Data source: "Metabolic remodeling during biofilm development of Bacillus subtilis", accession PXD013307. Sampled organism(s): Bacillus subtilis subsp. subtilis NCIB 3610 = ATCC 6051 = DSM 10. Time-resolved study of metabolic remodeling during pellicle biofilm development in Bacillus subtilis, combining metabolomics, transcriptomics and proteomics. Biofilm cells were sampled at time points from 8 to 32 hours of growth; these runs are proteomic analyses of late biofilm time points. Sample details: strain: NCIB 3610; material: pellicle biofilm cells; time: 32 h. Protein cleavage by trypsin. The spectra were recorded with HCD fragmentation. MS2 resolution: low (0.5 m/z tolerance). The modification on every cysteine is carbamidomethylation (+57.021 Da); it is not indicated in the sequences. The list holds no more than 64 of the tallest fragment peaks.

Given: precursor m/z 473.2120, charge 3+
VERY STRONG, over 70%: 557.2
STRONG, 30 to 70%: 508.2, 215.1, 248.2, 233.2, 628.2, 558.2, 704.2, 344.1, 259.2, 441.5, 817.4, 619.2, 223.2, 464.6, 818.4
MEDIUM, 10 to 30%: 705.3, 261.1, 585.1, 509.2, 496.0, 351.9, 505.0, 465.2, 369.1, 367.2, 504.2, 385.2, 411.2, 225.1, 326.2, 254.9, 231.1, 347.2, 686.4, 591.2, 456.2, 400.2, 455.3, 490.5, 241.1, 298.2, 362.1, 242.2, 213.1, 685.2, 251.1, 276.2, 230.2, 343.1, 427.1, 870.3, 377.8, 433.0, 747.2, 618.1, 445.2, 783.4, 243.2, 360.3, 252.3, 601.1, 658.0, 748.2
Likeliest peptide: YSCHSFQPYTK (prob. 0.99)
Elemental formula: C64H88N16O19S
Precursor error: +0.7 ppm
Intensity explained: 21%
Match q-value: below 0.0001
Species: Bacillus subtilis
Order not fixed by the main ion series: C3-H4, F6-Q7, P8-Y9, T10-K11
Matched peaks: 223.2 -> a2; 230.2 -> y2-H2O; 231.1 -> y2-NH3; 248.2 -> y2; 251.1 -> b2; 411.2 -> y3 or b3; 504.2 -> b8 2+ or y8 2+; 508.2 -> y4; 509.2 -> y4 isotope; 628.2 -> y10 2+; 783.4 -> y6; 870.3 -> y7